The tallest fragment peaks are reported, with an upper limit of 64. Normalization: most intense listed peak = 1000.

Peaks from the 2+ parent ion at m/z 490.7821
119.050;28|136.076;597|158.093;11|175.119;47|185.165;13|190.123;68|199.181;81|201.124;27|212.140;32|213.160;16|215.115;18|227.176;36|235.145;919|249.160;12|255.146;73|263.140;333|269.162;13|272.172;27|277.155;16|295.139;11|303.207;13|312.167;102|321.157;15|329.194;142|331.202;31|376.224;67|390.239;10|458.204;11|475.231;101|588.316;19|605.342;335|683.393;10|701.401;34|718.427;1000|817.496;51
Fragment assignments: Imm-Y 136.08, y1-NH3 158.09, y1 175.12, internal-VL-CO 185.17, internal-LL-CO 199.18, internal-VL 213.16, internal-LL 227.18, a2 235.15, internal-LY-CO 249.16, y2-NH3 255.15, b2 263.14, y2 272.17, internal-LY 277.16, y3-NH3 312.17, y3 329.19, b3 376.22, internal-LLY 390.24, y4-NH3 475.23, y5-NH3 588.32, y5 605.34, y6-NH3 701.40, y6 718.43, y7 817.50
Top hit: YVLLYGPR, secure, 99%
Chemical formula: C48H73N11O11 | Theoretical neutral mass: 979.5491 Da | Precursor mass error: +0.6 ppm | Share of listed intensity explained: 94%

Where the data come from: The sample derives from Homo sapiens. Ions fragmented via HCD.